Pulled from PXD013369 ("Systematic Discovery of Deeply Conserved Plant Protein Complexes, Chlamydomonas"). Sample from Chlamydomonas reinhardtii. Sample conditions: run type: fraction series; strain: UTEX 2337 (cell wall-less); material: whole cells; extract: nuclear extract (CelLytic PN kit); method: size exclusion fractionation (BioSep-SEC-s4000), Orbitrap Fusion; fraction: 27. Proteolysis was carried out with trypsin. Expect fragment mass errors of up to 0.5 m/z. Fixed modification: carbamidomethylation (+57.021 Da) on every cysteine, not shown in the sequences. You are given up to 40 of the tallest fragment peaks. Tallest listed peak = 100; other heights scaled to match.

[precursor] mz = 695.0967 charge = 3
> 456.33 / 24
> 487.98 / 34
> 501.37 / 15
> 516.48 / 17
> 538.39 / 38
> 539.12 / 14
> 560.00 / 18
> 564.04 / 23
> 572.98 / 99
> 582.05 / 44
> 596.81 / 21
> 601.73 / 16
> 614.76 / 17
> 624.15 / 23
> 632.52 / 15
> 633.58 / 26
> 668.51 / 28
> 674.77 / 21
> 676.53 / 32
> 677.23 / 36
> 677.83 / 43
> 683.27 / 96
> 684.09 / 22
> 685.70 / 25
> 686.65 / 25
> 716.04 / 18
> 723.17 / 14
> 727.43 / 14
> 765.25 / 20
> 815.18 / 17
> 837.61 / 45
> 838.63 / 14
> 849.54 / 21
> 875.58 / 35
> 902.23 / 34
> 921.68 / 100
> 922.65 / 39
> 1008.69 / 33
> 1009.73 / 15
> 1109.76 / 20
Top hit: RLVELLLHTSPGVLVPALR
Chance of being right: 0.90
Modified residues: none | Matched intensity: 39% | Bonds covered: 7 of 18 | Precursor neutral mass: 2082.268 Da | Order not fixed by the main ion series: R1-L7, P11-V13, P16-R19
Peaks accounted for: 921.68 [y9]; 837.61 [b7]; 582.05 [b10^2]; 922.65 [y9 13C]; 538.39 [b9^2]; 487.98 [b8^2]; 1008.69 [y10]; 668.51 [y6]; 456.33 [y4]; 624.15 [y12^2]; 1109.76 [y11]; 765.25 [b14^2]; 1009.73 [y10 13C]; 838.63 [b7 13C]